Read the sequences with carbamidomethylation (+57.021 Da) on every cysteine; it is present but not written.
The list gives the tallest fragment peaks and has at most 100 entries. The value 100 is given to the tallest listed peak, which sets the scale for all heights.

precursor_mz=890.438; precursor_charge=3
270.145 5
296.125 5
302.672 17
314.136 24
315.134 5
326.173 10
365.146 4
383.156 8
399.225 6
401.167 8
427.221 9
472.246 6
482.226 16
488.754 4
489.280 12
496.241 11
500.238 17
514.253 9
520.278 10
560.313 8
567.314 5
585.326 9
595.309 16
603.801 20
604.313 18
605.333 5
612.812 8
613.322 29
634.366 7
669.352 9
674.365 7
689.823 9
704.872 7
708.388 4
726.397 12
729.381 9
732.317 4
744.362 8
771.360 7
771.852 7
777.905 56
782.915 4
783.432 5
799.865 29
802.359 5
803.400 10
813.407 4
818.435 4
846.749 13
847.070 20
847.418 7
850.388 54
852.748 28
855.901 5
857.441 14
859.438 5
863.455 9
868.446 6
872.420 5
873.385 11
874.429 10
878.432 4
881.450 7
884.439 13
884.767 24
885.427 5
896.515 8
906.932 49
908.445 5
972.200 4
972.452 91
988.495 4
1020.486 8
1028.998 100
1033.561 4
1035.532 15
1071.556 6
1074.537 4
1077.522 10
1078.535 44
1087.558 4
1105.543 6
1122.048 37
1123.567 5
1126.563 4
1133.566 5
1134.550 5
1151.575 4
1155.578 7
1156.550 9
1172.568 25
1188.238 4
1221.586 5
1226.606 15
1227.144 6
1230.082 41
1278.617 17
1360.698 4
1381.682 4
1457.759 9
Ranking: {"LPDTSVIMLTGYGDTESAVDCLRR": "99%"}
Modifications: only the fixed ones | Molecular formula: C112H185N31O40S2 | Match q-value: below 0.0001 | Observed mass: 2668.292 Da | Residues the ladder does not order: G13-D14, S17-A18, V19-D20, C21-R24
Labelled peaks:
- int(PDT-H2O), 296.125
- y4++, 302.672
- int(PDT), 314.136
- b3, 326.173
- a4, 399.225
- int(PDTS), 401.167
- b4, 427.221
- y8++, 488.754
- b5-H2O, 496.241
- int(PDTSV), 500.238
- b5, 514.253
- a6, 585.326
- b6-H2O, 595.309
- y10++, 603.801
- b6, 613.322
- y12++, 689.823
- b7-H2O, 708.388
- b7, 726.397
- y13++, 771.360
- y14++, 799.865
- y6, 818.435
- y15++, 850.388
- y23+++, 852.748
- b8, 857.441
- prec-H2O+++, 884.439
- prec-NH3+++, 884.767
- y16++, 906.932
- y17++, 972.452
- y18-NH3++, 1020.486
- y18++, 1028.998
- y19++, 1078.535
- y9, 1105.543
- y20++, 1122.048
- y21++, 1172.568
- y22-NH3++, 1221.586
- y22++, 1230.082
- y23++, 1278.617

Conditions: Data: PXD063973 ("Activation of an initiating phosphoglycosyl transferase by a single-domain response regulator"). Species sampled: Myxococcus xanthus DK 1622. The sample: strain: DK1622 background; material: cells. The proteins had been digested by trypsin. The measurements used Orbitrap Exploris 480 as the mass spectrometer and HCD for fragmentation.